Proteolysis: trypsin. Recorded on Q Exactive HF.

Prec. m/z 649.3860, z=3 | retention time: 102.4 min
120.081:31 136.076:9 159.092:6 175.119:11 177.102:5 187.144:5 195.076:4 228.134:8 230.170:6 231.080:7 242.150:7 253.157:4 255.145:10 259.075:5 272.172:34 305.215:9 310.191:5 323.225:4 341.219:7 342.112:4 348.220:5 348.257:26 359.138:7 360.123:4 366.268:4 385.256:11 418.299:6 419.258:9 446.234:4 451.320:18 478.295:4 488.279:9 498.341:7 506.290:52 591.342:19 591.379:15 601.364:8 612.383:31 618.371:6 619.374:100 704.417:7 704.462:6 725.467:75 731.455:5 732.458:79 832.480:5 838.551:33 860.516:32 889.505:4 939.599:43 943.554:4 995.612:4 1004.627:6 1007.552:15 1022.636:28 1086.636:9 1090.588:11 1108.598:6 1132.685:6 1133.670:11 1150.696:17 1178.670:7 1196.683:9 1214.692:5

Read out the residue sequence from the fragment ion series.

A precursor at m/z 649.3860 with charge 3+ means a neutral mass of 1945.136 Da.

The y ladder begins at 19.018 (water plus a proton) and is read from the C-terminus:
y1 175.119: +156.101 = R
y2 272.172: +97.053 = P
y3 385.256: +113.084 = L/I
y4 498.341: +113.085 = L/I
y5 612.383: +114.042 = N
y6 725.467: +113.084 = L/I
y7 838.551: +113.084 = L/I
y8 939.599: +101.048 = T
y9 1086.636: +147.037 = M(+15.99)
y10 1214.692: +128.056 = Q
From the last y ion to the intact peptide (MH+): 731.45 = an unread stretch

b ladder, starting at 1.007 for a proton, read from the N-terminus:
b1 419.258: +418.251 = N with the terminal +304.21
b2 506.290: +87.032 = S
b3 619.374: +113.084 = L/I
b4 732.458: +113.084 = L/I
b5 860.516: +128.058 = Q
b6 1007.552: +147.036 = M(+15.99)
b7 1108.598: +101.046 = T

The matching sequence is (tmtpro)-NSLIQM(ox)TILNLLPR, which has a calculated mass of 1945.136 Da. The masses do not tell L from I, so that choice is not read from the ladders.

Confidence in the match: secure
Peak annotations: y1 175.119, y2 272.172, y3 385.256, y4 498.341, y5 612.383, y6 725.467, y7 838.551, y8 939.599, y9 1086.636, y10 1214.692, b1 419.258, b2 506.290, b3 619.374, b4 732.458, b5 860.516, b6 1007.552, b7 1108.598, y2-NH3 255.145, y9-CH4SO 1022.636, y10-CH4SO 1150.696, y10-H2O 1196.683, b2-H2O 488.279, b3-H2O 601.364, b6-CH4SO 943.554, b7-H2O 1090.588, a2 478.295, a3 591.379, a4 704.462, int(LN) 228.134, int(IQ) 242.150, int(ILN) 341.219, whole tag 305.215